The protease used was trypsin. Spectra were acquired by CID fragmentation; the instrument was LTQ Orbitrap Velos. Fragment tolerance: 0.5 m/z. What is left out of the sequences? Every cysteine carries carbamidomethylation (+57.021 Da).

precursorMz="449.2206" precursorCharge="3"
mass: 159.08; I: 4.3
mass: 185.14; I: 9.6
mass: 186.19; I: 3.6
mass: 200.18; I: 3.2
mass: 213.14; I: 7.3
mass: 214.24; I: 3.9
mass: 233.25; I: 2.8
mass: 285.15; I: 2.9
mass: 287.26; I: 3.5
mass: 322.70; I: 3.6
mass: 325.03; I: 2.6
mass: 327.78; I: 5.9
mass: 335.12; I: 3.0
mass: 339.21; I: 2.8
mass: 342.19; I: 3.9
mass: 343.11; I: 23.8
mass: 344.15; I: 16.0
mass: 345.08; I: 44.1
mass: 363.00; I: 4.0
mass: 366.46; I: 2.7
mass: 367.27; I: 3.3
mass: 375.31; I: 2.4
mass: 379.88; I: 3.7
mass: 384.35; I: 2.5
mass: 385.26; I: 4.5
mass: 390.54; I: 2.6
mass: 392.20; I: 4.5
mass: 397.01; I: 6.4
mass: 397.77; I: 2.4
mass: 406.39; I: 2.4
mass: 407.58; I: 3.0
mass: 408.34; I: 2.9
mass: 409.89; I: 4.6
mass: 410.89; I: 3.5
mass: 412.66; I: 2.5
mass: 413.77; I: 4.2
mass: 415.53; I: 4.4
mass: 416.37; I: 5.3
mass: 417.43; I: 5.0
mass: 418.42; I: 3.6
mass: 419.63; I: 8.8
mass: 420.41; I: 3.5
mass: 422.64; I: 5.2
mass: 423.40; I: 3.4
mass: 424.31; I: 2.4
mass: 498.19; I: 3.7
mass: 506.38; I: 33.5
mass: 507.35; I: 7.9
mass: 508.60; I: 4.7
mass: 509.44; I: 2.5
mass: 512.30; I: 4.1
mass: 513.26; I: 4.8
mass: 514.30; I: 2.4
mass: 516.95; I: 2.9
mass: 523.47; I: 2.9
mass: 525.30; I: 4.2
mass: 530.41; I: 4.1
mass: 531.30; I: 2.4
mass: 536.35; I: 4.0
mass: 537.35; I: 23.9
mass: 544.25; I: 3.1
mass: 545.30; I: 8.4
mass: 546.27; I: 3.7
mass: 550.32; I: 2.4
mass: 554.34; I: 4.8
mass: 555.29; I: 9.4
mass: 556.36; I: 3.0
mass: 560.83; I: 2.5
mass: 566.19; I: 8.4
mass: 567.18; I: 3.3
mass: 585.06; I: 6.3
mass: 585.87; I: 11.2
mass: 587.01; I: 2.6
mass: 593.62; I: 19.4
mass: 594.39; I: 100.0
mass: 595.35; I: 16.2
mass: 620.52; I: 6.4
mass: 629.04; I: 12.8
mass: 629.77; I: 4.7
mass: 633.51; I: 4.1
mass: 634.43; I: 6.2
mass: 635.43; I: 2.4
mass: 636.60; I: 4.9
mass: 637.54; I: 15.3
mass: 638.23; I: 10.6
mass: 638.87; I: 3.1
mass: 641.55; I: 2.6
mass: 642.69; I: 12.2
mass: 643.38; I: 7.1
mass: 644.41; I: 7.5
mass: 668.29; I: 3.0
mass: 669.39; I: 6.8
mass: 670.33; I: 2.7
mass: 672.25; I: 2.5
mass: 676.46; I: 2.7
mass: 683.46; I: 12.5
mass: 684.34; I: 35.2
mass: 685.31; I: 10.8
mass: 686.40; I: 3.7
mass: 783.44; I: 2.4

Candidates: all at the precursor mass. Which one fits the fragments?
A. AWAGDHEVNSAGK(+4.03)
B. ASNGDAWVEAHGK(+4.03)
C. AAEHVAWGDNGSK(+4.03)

(B)
Matched b and y fragment ions: 6 for A, 11 for B and 6 for C.

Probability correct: 0.99
Ion assignments: y3 (345.08) | y10²⁺ (537.35) | y5 (545.30) | y5 M+1 (546.27) | y11²⁺ (594.39) | y12-H2O²⁺ (629.04) | y12²⁺ (638.23) | y6 (644.41) | b7-H2O (684.34) | b7-H2O M+1 (685.31)